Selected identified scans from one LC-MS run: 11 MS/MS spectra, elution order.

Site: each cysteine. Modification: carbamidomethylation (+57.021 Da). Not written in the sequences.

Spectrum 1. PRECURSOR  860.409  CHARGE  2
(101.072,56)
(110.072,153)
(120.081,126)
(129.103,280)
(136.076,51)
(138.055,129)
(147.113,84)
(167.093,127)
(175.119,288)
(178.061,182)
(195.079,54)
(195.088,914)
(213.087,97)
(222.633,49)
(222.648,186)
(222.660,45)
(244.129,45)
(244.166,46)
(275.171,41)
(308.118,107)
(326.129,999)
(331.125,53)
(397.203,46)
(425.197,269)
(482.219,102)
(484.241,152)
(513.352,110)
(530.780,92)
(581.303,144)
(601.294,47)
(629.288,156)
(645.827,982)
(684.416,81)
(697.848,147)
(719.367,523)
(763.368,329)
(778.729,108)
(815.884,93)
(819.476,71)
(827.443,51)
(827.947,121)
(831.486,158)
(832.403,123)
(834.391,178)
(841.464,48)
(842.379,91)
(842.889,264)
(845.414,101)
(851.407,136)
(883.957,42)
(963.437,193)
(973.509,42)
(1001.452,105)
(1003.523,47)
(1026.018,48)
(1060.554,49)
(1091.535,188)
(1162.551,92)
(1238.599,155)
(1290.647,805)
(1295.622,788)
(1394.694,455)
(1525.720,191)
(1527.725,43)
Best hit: GHMVGFKEDHYMLR
How sure: 0.99
Ions assigned: 110.07 is imm H; 120.08 is imm F; 136.08 is imm Y; 167.09 is a2; 175.12 is y1; 195.09 is b2; 308.12 is b3-H2O; 326.13 is b3; 397.20 is a4; 425.20 is b4; 482.22 is b5; 601.29 is a6; 629.29 is b6; 697.85 is y11²⁺; 719.37 is y5; 763.37 is y12²⁺; 834.39 is y6; 851.41 is parent-H2O²⁺; 963.44 is y7; 1001.45 is b9; 1091.54 is y8; 1238.60 is y9; 1295.62 is y10; 1394.69 is y11; 1525.72 is y12

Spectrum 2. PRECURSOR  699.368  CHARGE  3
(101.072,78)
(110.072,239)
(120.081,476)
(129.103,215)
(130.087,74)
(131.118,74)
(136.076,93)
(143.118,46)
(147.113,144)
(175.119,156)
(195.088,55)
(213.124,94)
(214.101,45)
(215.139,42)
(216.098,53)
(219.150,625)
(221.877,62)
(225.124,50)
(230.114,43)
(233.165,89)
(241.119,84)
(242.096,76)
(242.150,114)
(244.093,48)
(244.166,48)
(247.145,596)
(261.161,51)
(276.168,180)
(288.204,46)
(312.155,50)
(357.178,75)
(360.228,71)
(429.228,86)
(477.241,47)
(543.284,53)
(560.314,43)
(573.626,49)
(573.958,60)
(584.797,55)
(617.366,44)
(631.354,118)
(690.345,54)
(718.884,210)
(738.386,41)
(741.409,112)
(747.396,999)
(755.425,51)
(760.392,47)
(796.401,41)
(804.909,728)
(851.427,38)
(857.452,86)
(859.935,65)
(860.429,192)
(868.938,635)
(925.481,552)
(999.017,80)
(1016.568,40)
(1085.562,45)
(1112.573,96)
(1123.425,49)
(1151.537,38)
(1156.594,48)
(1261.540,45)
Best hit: VFLQDGPARPASPEAGNTLR
How sure: 0.99
Ions assigned: 101.07 is imm Q; 120.08 is imm F; 175.12 is y1; 215.14 is int. TL; 216.10 is int. NT; 219.15 is a2; 233.17 is int. FL-CO; 242.15 is int. LQ; 244.09 is int. QD; 247.15 is b2; 261.16 is int. FL; 288.20 is y2; 357.18 is int. LQD; 360.23 is b3; 429.23 is y8²⁺; 543.28 is y5-NH3; 560.31 is y5; 631.35 is y6; 718.88 is y14²⁺; 738.39 is y15-H2O²⁺; 747.40 is y15²⁺; 760.39 is y7; 796.40 is y16-NH3²⁺; 804.91 is y16²⁺; 857.45 is y8; 859.94 is y17-H2O²⁺; 860.43 is y17-NH3²⁺; 868.94 is y17²⁺; 925.48 is y18²⁺; 999.02 is y19²⁺; 1112.57 is y11

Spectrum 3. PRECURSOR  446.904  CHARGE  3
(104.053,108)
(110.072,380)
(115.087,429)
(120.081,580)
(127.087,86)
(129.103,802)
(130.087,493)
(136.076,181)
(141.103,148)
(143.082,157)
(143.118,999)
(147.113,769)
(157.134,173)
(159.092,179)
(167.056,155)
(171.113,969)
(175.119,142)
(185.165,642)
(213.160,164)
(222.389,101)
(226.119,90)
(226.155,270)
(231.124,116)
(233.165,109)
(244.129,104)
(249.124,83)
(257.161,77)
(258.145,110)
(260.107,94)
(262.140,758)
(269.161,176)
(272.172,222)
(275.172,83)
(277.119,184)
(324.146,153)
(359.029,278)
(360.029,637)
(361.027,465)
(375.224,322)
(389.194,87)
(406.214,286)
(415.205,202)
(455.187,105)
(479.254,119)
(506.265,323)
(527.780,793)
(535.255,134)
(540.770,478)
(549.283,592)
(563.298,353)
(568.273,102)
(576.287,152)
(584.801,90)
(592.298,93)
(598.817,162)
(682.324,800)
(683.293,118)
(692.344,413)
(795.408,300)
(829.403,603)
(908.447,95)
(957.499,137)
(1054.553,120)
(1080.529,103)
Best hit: (carb)-VAAPKHWMLDK
How sure: 0.99
Ions assigned: 104.05 is imm M; 110.07 is imm H; 115.09 is a1; 129.10 is y1-H2O; 130.09 is y1-NH3; 143.08 is b1; 147.11 is y1; 159.09 is imm W; 244.13 is y2-H2O; 257.16 is a3; 262.14 is y2; 375.22 is y3; 415.21 is y6²⁺; 455.19 is int. HWM; 479.25 is y7²⁺; 506.27 is y4; 527.78 is y8²⁺; 563.30 is y9²⁺; 568.27 is int. HWML; 598.82 is y10²⁺; 692.34 is y5; 829.40 is y6; 957.50 is y7; 1054.55 is y8

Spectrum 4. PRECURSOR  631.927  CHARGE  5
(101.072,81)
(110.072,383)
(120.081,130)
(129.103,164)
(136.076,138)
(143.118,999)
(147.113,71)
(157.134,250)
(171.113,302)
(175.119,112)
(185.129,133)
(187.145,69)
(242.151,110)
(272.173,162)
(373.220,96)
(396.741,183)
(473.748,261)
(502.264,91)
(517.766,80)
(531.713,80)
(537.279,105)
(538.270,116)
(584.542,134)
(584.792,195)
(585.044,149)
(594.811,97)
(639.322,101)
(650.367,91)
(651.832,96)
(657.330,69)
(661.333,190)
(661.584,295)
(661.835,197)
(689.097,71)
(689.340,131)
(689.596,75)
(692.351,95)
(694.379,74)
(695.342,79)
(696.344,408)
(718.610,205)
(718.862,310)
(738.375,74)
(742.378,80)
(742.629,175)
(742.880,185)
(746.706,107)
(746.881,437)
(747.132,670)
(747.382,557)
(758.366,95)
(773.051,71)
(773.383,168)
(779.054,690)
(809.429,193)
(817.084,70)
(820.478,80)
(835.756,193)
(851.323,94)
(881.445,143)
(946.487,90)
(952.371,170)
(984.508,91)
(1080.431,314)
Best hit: GLLTQHGIPYTRPTETSNLEHLGHETPR isolated at M+1
How sure: 0.90
Ions assigned: 101.07 is imm Q; 110.07 is imm H; 136.08 is imm Y; 143.12 is a2; 171.11 is b2; 175.12 is y1; 272.17 is y2; 373.22 is y3; 473.75 is y8²⁺; 502.26 is y4; 538.27 is y9²⁺; 594.81 is y10²⁺; 639.32 is y5; 650.37 is b6; 651.83 is y11²⁺; 692.35 is y18³⁺; 695.34 is y12²⁺; 696.34 is y6; 746.71 is y19³⁺; 779.05 is y20³⁺; 809.43 is y7; 835.76 is y22³⁺; 881.45 is y23³⁺; 946.49 is y8

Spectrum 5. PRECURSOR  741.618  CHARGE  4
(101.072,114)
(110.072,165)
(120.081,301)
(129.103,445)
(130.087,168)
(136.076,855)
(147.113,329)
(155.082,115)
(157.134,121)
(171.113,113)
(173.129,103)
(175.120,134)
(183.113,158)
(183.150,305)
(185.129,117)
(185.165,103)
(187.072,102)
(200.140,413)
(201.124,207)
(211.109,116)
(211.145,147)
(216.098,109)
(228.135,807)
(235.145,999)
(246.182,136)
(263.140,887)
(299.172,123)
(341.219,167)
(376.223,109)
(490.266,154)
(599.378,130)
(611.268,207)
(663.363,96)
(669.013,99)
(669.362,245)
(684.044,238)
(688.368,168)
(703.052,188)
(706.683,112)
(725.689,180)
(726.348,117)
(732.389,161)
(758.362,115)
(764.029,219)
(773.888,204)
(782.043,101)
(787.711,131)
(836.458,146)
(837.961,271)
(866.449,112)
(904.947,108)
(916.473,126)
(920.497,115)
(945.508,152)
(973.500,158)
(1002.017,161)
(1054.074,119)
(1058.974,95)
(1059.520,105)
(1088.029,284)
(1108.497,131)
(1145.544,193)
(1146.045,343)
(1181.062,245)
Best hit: YVINLADGN(deam)GNTALHYSVSHSNFEIVK
How sure: 0.95
Other candidates: YVINLADGNGN(deam)TALHYSVSHSNFEIVK - 0.05
Too few site-determining ions to place the modification firmly.
Ions assigned for the leading candidate: 110.07 is imm H; 120.08 is imm F; 129.10 is y1-H2O; 130.09 is y1-NH3; 136.08 is imm Y; 147.11 is y1; 157.13 is int. LA-CO; 185.13 is int. LA; 187.07 is int. AD; 200.14 is int. IN-CO; 216.10 is int. NT; 228.14 is int. IN; 235.15 is a2; 246.18 is y2; 263.14 is b2; 299.17 is int. NLA; 341.22 is int. INL; 376.22 is b3; 490.27 is b4; 706.68 is y19³⁺; 725.69 is y20³⁺; 732.39 is y6-NH3; 764.03 is y21³⁺; 773.89 is y13²⁺; 787.71 is y22³⁺; 836.46 is y7; 916.47 is y16²⁺; 1059.52 is y19²⁺; 1088.03 is y20²⁺; 1145.54 is y21²⁺; 1146.05 is y21²⁺ iso1; 1181.06 is y22²⁺

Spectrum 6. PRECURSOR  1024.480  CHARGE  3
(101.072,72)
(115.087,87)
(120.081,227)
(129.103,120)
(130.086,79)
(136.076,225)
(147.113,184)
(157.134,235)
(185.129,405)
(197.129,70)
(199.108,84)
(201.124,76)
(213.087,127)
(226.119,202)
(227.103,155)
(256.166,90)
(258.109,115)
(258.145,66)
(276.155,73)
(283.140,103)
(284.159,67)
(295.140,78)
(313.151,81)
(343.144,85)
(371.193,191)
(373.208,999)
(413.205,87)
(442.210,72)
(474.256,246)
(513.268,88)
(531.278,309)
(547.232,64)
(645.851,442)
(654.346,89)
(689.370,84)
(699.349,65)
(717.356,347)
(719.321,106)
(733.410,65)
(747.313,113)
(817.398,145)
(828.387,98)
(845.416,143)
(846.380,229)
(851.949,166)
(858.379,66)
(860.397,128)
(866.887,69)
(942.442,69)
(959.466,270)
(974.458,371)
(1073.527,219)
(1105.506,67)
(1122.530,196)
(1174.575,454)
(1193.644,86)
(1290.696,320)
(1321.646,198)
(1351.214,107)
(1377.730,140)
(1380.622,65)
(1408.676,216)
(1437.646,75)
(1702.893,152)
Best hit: VPMNGFAELYGSNGPQSFTVEQWGTPEK isolated at M+1
How sure: 0.90
Ions assigned: 101.07 is imm Q; 120.08 is imm F; 129.10 is y1-H2O; 130.09 is y1-NH3; 136.08 is imm Y; 147.11 is y1; 197.13 is b2; 199.11 is int. TP; 201.12 is int. TV; 226.12 is int. PQ; 227.10 is int. PE; 258.11 is int. EQ; 258.15 is y2-H2O; 276.16 is y2; 283.14 is int. GPQ; 295.14 is int. PQS-H2O; 313.15 is int. PQS; 343.14 is int. PMN; 373.21 is y3; 442.21 is b4; 474.26 is y4; 513.27 is y5-H2O; 531.28 is y5; 547.23 is int. PMNGF; 699.35 is y6-H2O; 717.36 is y6; 817.40 is y14²⁺; 845.42 is y7; 846.38 is b8; 942.44 is b9-NH3; 959.47 is b9; 974.46 is y8; 1073.53 is y9; 1105.51 is b10-NH3; 1122.53 is b10; 1174.58 is y10; 1321.65 is y11; 1380.62 is b13; 1408.68 is y12; 1437.65 is b14

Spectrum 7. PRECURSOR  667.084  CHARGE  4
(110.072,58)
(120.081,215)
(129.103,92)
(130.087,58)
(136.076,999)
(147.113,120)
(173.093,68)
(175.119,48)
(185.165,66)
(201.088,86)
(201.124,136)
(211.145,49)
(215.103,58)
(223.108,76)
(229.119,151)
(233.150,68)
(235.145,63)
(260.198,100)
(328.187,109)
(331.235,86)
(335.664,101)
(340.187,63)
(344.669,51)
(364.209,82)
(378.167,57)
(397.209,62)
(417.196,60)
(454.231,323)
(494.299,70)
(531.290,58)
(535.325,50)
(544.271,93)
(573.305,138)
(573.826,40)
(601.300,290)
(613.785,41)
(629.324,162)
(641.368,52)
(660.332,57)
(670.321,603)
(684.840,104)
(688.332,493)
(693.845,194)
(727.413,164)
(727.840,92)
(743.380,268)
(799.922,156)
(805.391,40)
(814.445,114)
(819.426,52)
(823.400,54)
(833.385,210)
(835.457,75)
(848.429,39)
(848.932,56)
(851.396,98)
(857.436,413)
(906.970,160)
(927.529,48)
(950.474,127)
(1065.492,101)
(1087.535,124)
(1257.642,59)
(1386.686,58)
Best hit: (ac)-LGEGGFSYVDLVEGLHDGHFYALK
How sure: 0.90
Ions assigned: 110.07 is imm H; 120.08 is imm F; 129.10 is y1-H2O; 130.09 is y1-NH3; 136.08 is imm Y; 147.11 is y1; 201.12 is int. DL-CO; 215.10 is int. VD; 229.12 is int. DL; 260.20 is y2; 328.19 is int. VDL; 331.24 is y3; 378.17 is int. YVD; 494.30 is y4; 544.27 is y9²⁺; 629.32 is y11²⁺; 641.37 is y5; 684.84 is y12-H2O²⁺; 693.85 is y12²⁺; 743.38 is y13²⁺; 799.92 is y14²⁺; 848.43 is y15-H2O²⁺; 848.93 is y15-H2O²⁺ iso1; 857.44 is y15²⁺; 906.97 is y16²⁺; 950.47 is y8; 1087.54 is y9; 1257.64 is y11; 1386.69 is y12

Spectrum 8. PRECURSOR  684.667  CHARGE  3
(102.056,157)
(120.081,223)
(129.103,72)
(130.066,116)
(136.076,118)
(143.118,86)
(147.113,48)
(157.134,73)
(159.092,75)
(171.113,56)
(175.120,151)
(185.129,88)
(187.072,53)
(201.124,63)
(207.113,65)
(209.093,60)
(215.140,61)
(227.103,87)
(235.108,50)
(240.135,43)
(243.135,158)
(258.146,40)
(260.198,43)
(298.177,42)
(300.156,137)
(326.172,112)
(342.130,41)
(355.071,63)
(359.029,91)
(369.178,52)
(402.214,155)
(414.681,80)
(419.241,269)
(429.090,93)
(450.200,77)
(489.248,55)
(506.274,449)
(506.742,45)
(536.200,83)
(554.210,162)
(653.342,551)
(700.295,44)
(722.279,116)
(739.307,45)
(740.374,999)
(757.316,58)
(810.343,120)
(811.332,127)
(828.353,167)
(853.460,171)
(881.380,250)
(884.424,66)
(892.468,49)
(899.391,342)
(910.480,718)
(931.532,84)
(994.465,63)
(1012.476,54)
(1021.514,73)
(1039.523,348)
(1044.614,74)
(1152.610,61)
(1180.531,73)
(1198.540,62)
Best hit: QPEDTWAALEGLSFSPFR isolated at M+1
How sure: 0.90
Ions assigned: 102.06 is imm E; 120.08 is imm F; 143.12 is int. GL-CO; 157.13 is int. AL-CO; 159.09 is imm W; 171.11 is int. GL; 175.12 is y1; 185.13 is int. AL; 187.07 is int. EG; 201.12 is int. LS; 207.11 is int. SF-CO; 209.09 is b2-NH3; 215.14 is int. LE-CO; 227.10 is int. PE; 235.11 is int. SF; 240.14 is int. GLS-H2O; 243.14 is int. LE; 258.15 is int. GLS; 300.16 is int. LEG; 342.13 is int. PED; 402.21 is y3-NH3; 419.24 is y3; 489.25 is y4-NH3; 506.27 is y4; 554.21 is b5-NH3; 653.34 is y5; 700.30 is int. PEDTWA; 739.31 is b6-H2O; 740.37 is y6; 757.32 is b6; 810.34 is b7-H2O; 811.33 is b7-NH3; 828.35 is b7; 853.46 is y7; 881.38 is b8-H2O; 892.47 is y8-H2O; 899.39 is b8; 910.48 is y8; 994.47 is b9-H2O; 1012.48 is b9; 1021.51 is y9-H2O; 1039.52 is y9; 1152.61 is y10; 1180.53 is b11-H2O; 1198.54 is b11

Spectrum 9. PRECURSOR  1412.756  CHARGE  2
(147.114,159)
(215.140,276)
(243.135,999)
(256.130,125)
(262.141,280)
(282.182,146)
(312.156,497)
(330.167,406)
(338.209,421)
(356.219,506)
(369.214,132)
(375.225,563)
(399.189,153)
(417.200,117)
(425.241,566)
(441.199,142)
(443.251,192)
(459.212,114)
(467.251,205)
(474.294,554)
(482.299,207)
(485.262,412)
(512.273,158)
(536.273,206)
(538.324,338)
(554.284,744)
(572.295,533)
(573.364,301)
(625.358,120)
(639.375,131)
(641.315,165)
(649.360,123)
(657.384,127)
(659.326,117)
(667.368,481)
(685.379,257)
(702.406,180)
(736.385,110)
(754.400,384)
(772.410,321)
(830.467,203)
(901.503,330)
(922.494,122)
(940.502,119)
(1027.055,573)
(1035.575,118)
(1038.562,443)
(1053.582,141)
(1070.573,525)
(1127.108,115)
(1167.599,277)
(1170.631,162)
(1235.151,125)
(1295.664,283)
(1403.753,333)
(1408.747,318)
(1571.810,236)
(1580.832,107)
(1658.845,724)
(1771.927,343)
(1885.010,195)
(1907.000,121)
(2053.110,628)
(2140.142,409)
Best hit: ELLESISPALLSYLQEHAQEVVLDK
How sure: 0.99
Ions assigned: 147.11 is y1; 215.14 is a2; 243.14 is b2; 256.13 is int. SPA; 262.14 is y2; 282.18 is int. PAL; 312.16 is int. LES-H2O; 330.17 is int. LES; 338.21 is b3-H2O; 356.22 is b3; 369.21 is int. ISPA; 375.23 is y3; 417.20 is int. ESIS; 443.25 is int. LLES; 467.25 is b4-H2O; 474.29 is y4; 482.30 is int. PALLS; 485.26 is b4; 554.28 is b5-H2O; 572.30 is b5; 573.36 is y5; 657.38 is a6; 667.37 is b6-H2O; 685.38 is b6; 702.41 is y6; 754.40 is b7-H2O; 772.41 is b7; 830.47 is y7; 901.50 is y8; 922.49 is b9-H2O; 940.50 is b9; 1027.06 is y18²⁺; 1035.58 is b10-H2O; 1038.56 is y9; 1053.58 is b10; 1070.57 is y19²⁺; 1127.11 is y20²⁺; 1167.60 is y10; 1170.63 is y21²⁺; 1235.15 is y22²⁺; 1295.66 is y11; 1403.75 is parent-H2O²⁺; 1408.75 is y12; 1571.81 is y13; 1658.85 is y14; 1771.93 is y15; 1885.01 is y16; 1907.00 is b17-NH3; 2053.11 is y18; 2140.14 is y19

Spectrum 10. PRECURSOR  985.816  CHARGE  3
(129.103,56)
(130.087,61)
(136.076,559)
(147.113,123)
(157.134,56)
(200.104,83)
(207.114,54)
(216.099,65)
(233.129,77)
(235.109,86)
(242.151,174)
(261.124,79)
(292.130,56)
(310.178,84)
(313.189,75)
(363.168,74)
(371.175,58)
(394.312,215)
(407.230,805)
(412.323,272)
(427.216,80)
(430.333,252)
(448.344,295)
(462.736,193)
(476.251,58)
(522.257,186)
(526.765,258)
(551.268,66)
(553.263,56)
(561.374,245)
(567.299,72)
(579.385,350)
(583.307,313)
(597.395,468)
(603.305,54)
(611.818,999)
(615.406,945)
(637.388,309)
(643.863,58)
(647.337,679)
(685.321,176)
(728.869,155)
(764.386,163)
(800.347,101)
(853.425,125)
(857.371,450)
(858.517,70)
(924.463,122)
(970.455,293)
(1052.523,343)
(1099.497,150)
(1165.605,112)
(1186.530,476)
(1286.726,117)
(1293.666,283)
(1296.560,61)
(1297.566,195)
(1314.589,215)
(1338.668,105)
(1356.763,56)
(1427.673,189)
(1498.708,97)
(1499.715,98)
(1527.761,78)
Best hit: LPCPVNTAAQLGAYAIQSELGDYDPYK isolated at M+1
How sure: 0.90
Ions assigned: 129.10 is y1-H2O; 130.09 is y1-NH3; 136.08 is imm Y; 147.11 is y1; 200.10 is int. AQ; 207.11 is int. AY-CO; 216.10 is int. NT; 233.13 is int. PY-CO; 235.11 is int. AY; 242.15 is int. QL; 261.12 is int. PY; 292.13 is int. GAY; 310.18 is y2; 313.19 is int. AQL; 363.17 is int. GAYA; 371.18 is b3; 407.23 is y3; 476.25 is int. YAIQ; 522.26 is y4; 567.30 is b5; 685.32 is y5; 800.35 is y6; 853.43 is b8; 857.37 is y7; 924.46 is b9; 970.46 is y8; 1052.52 is b10; 1099.50 is y9; 1165.61 is b11; 1186.53 is y10; 1293.67 is b13; 1297.57 is y11-NH3; 1314.59 is y11; 1427.67 is y12; 1498.71 is y13; 1499.72 is y13 iso1; 1527.76 is b15

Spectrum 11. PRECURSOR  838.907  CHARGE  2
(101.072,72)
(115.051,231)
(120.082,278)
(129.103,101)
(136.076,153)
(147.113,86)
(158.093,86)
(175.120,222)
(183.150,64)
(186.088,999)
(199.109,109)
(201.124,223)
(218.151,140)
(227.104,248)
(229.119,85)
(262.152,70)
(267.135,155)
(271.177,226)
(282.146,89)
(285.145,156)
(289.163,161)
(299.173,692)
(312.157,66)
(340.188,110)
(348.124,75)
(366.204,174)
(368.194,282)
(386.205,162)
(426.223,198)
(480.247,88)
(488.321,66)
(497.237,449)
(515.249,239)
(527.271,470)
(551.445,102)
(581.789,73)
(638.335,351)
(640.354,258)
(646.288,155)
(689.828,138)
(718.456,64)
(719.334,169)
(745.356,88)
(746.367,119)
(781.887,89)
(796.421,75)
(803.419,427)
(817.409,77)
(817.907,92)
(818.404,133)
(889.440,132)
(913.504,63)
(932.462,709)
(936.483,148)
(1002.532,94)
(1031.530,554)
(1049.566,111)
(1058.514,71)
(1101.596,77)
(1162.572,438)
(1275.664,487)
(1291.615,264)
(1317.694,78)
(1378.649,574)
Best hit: (carb)-AALSEMVEYITHNR
How sure: 0.99
Ions assigned: 115.05 is b1; 136.08 is imm Y; 158.09 is a2; 175.12 is y1; 186.09 is b2; 201.12 is int. LS; 229.12 is int. VE; 271.18 is a3; 289.16 is y2; 299.17 is b3; 348.12 is int. SEM; 368.19 is b4-H2O; 386.21 is b4; 426.22 is y3; 497.24 is b5-H2O; 515.25 is b5; 527.27 is y4; 581.79 is y9²⁺; 640.35 is y5; 646.29 is b6; 689.83 is y11²⁺; 745.36 is b7; 746.37 is y12²⁺; 781.89 is y13²⁺; 803.42 is y6; 932.46 is y7; 1031.53 is y8; 1162.57 is y9; 1291.62 is y10; 1378.65 is y11

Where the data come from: Source organism: Homo sapiens. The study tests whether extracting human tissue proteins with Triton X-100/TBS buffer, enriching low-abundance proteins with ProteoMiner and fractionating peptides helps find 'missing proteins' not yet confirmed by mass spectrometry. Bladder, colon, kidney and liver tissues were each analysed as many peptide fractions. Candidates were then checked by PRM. Sample conditions: material: bladder tissue; method: LC-MS/MS, Q Exactive HF. The digest was prepared with trypsin. The technique used to fragment the peptides was HCD.